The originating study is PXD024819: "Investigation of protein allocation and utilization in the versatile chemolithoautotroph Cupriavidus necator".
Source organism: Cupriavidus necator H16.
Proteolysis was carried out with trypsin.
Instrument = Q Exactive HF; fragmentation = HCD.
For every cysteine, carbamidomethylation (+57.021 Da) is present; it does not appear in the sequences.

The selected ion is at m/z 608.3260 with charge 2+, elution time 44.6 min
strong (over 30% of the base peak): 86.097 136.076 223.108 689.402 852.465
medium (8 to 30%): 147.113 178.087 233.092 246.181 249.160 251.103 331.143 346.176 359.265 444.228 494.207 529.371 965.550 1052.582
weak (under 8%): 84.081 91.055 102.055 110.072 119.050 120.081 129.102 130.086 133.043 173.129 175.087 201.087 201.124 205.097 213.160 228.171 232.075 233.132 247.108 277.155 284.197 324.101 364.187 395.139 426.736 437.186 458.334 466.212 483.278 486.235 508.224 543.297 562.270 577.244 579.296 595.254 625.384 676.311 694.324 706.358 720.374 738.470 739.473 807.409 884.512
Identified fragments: y1+ +K at 147.113; y2+ +V at 246.181; y3+ +I at 359.265; y4+ +V at 458.334; y5+ +A at 529.371; y6+ +C at 689.402; y7+ +Y at 852.465; y7++ at 426.736; y8+ +L at 965.550; y8++ at 483.278; y9+ +S at 1052.582; b2+ +YS at 251.103; b3+ +L at 364.187; y1-H2O+ at 129.102; y1-NH3+ at 130.086; y2-H2O+ at 228.171; b2-H2O+ at 233.092; b3-H2O+ at 346.176; a2+ at 223.108; internal SL-CO at 173.129; internal SL at 201.124; internal VI at 213.160; internal CA at 232.075; internal LY-CO at 249.160; internal LY at 277.155; internal AVI at 284.197; internal YC at 324.101; internal CAV at 331.143; internal YCA at 395.139; internal LYC at 437.186; internal CAVI at 444.228; internal YCAV at 494.207; internal LYCA at 508.224; immonium K-NH3 at 84.081; immonium L/I at 86.097; immonium C(cam) at 133.043; immonium Y at 136.076
First choice: YSLYCAVIVK
Certainty: secure
Formula: C57H90N12O15S
Calculated monoisotopic mass: 1214.6369 Da
Precursor mass error: +0.4 ppm
Bond coverage: 9 of 9
Protein match: 2,3,4,5-tetrahydropyridine-2,6-dicarboxylate N-succinyltransferase (dapD, Q0KA05)
Protein positions: 247-256
Order not shown by the fragments: none